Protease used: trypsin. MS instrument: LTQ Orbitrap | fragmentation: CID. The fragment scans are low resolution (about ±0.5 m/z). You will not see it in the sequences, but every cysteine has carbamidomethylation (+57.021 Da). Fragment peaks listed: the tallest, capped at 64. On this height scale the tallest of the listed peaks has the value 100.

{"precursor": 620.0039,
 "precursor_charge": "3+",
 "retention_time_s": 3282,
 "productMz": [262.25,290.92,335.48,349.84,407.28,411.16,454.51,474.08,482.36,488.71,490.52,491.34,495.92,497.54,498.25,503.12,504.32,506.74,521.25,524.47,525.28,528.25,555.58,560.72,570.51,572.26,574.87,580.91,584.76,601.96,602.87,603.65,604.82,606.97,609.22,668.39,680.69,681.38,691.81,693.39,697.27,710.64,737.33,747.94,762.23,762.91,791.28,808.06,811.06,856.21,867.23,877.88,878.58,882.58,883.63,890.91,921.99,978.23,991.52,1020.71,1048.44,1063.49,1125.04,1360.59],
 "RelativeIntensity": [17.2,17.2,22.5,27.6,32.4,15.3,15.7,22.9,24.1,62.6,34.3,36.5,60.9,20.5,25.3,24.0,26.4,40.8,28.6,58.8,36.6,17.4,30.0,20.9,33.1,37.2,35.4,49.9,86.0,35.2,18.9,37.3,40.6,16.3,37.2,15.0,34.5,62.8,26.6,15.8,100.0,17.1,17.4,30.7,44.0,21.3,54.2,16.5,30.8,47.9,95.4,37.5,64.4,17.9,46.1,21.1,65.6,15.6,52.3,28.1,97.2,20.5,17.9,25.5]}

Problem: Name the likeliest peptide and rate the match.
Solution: VPDVIPAWLGLQAYGMK (confidence 0.99)

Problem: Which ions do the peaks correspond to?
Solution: y4 (498.25), y6 (697.27), y8 (867.23), y9(2+) (490.52), b4 (411.16), b8 (878.58), b9 (991.52), b10 (1048.44), b13 (1360.59), b13(2+) (681.38), b14(2+) (762.23), b15(2+) (791.28), b16(2+) (856.21), b11-H2O(2+) (572.26), b5 or b10(2+) (524.47)

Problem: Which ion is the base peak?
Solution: The ion at m/z 697.27 is y6, corresponding to the last 6 residues (QAYGMK), charge 1+.

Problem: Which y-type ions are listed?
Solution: y4, y6, y8 and y9.